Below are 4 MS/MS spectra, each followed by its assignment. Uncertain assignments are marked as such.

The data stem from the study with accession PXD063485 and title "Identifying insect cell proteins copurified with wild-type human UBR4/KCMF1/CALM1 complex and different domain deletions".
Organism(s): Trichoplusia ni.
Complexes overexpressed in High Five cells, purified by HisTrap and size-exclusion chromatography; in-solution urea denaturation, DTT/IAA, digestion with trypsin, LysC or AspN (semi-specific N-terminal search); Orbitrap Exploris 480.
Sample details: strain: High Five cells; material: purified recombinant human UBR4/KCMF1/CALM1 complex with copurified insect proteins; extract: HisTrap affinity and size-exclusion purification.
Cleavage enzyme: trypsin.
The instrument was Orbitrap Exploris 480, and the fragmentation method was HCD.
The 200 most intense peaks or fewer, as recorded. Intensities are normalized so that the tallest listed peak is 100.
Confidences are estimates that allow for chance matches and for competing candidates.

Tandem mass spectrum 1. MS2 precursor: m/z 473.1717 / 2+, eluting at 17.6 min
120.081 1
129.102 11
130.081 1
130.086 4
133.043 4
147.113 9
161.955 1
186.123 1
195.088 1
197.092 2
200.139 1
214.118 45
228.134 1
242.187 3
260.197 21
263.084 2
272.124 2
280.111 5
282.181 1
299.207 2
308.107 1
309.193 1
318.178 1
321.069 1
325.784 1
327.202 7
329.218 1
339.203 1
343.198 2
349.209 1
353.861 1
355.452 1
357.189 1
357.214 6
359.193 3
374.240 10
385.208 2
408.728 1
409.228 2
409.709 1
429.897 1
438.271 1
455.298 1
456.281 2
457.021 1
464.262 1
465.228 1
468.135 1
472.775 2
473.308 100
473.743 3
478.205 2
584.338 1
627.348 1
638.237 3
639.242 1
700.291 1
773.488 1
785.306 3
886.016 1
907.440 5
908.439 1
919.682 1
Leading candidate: C(+57.02)FC(+57.02)C(+57.02)GNK
Reliability: 0.85
Interpreted peaks:
147.113 y1
318.178 y3
478.205 y4
638.237 y5
785.306 y6
308.107 b2
468.135 b3
129.102 y1-H2O
130.086 y1-NH3
133.043 a1
280.111 a2
120.081 imm(F)
639.242 y5 13C

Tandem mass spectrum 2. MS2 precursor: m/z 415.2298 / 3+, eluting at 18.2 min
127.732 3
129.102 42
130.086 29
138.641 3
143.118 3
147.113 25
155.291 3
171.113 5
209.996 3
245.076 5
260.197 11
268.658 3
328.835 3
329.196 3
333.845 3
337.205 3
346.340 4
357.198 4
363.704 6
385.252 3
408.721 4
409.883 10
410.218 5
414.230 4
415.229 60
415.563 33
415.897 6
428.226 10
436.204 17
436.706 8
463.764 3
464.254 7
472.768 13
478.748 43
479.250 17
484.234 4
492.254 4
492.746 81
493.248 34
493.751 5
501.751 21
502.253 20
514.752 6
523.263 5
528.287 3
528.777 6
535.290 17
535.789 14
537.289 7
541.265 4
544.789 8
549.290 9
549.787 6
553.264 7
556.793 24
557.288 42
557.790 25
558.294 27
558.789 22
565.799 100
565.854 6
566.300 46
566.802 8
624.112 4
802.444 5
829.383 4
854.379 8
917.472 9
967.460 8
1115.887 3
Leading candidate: LGENRREEIK
Reliability: 0.95
Interpreted peaks:
147.113 y1
260.197 y2
472.768 y7++
537.289 y8++
565.799 y9++
171.113 b2
363.704 b6++
428.226 b7++
492.746 b8++
549.290 b9++
129.102 y1-H2O
130.086 y1-NH3
463.764 y7-H2O++
464.254 y7-NH3++
528.287 y8-H2O++
528.777 y8-NH3++
556.793 y9-H2O++
557.288 y9-NH3++
967.460 b8-NH3
484.234 b8-NH3++
143.118 a2
415.229 precursor+++
415.563 precursor+++ 13C
415.897 precursor+++ 13C2
493.248 b8++ 13C
493.751 b8++ 13C2
549.787 b9++ 13C
557.790 y9-NH3++ 13C
558.294 y9-NH3++ 13C2
566.300 y9++ 13C
566.802 y9++ 13C2

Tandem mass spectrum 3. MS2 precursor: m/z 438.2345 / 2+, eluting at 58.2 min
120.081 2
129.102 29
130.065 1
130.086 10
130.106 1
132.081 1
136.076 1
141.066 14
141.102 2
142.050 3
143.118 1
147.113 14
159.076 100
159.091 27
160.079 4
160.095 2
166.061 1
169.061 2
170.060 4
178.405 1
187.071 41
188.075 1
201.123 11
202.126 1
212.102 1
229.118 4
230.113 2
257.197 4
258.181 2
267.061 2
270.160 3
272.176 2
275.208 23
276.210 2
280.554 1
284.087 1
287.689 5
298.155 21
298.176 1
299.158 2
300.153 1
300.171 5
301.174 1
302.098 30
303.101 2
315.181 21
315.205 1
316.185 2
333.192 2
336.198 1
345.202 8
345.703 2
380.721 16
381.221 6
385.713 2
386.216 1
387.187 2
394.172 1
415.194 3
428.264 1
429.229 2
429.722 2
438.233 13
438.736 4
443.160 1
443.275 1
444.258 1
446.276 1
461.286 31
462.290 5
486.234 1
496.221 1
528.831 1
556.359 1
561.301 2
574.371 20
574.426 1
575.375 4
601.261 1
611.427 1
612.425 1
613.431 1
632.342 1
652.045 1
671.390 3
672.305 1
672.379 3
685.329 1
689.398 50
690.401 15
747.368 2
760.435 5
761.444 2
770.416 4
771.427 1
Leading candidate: unassigned

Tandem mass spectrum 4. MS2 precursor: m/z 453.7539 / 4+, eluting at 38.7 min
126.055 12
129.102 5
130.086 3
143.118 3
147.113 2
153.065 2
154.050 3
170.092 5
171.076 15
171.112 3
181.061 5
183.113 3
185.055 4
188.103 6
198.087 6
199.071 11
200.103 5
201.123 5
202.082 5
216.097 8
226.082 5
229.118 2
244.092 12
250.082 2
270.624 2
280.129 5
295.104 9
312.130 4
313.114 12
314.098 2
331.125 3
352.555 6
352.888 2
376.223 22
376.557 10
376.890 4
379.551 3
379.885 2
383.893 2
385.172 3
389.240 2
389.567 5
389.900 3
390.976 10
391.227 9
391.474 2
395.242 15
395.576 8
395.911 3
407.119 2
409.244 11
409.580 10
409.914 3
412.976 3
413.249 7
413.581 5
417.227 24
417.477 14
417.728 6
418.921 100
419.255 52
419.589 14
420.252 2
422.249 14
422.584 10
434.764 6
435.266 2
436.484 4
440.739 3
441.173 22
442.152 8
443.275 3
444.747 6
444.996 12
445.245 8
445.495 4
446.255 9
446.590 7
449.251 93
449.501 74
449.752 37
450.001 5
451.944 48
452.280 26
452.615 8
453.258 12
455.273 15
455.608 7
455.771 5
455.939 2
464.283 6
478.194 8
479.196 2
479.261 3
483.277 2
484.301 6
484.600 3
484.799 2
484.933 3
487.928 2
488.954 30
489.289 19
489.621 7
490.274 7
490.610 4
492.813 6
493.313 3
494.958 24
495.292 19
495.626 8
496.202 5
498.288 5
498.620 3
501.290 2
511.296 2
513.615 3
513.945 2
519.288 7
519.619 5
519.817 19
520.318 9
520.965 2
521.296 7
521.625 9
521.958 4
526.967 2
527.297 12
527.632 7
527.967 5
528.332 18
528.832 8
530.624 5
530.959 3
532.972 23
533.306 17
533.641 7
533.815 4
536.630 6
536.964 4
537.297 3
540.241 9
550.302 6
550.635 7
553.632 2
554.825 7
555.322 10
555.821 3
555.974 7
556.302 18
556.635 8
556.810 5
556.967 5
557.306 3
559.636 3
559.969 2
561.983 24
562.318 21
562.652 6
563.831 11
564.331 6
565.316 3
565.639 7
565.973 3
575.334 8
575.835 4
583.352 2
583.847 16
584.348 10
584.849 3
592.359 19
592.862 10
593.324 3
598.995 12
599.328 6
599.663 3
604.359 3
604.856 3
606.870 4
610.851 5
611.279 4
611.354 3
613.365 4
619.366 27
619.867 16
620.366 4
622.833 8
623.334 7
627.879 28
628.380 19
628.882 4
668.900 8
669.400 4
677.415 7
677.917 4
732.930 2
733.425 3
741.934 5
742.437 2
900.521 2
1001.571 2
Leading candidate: QSNEVAQAVARARQRK
Reliability: 0.98
Interpreted peaks:
147.113 y1
443.275 y7++
492.813 y8++
528.332 y9++
352.555 y9+++
592.359 y10++
395.242 y10+++
627.879 y11++
418.921 y11+++
677.415 y12++
451.944 y12+++
741.934 y13++
494.958 y13+++
532.972 y14+++
561.983 y15+++
216.097 b2
129.102 y1-H2O
130.086 y1-NH3
434.764 y7-NH3++
484.301 y8-NH3++
519.817 y9-NH3++
583.847 y10-NH3++
619.366 y11-NH3++
668.900 y12-NH3++
732.930 y13-H2O++
733.425 y13-NH3++
198.087 b2-H2O
199.071 b2-NH3
312.130 b3-H2O
313.114 b3-NH3
441.173 b4-H2O
442.152 b4-NH3
540.241 b5-H2O
611.279 b6-H2O
188.103 a2
449.251 precursor-H2O++++
449.501 precursor-NH3++++
143.118 int. VA-CO
171.112 int. VA
200.103 int. AQ
201.123 int. EV-CO
202.082 int. SN
226.082 int. NE-H2O
229.118 int. EV
244.092 int. NE
331.125 int. SNE
352.888 y9+++ 13C
395.576 y10+++ 13C
395.911 y10+++ 13C2
419.255 y11+++ 13C
419.589 y11+++ 13C2
435.266 y7-NH3++ 13C
449.752 precursor-NH3++++ 13C
450.001 precursor-NH3++++ 13C2
452.280 y12+++ 13C
452.615 y12+++ 13C2
484.799 y8-NH3++ 13C
493.313 y8++ 13C
495.292 y13+++ 13C
495.626 y13+++ 13C2
520.318 y9-NH3++ 13C
528.832 y9++ 13C
533.306 y14+++ 13C
533.641 y14+++ 13C2
562.318 y15+++ 13C
562.652 y15+++ 13C2
584.348 y10-NH3++ 13C
584.849 y10-NH3++ 13C2
592.862 y10++ 13C
619.867 y11-NH3++ 13C
620.366 y11-NH3++ 13C2
628.380 y11++ 13C
628.882 y11++ 13C2
669.400 y12-NH3++ 13C
677.917 y12++ 13C
742.437 y13++ 13C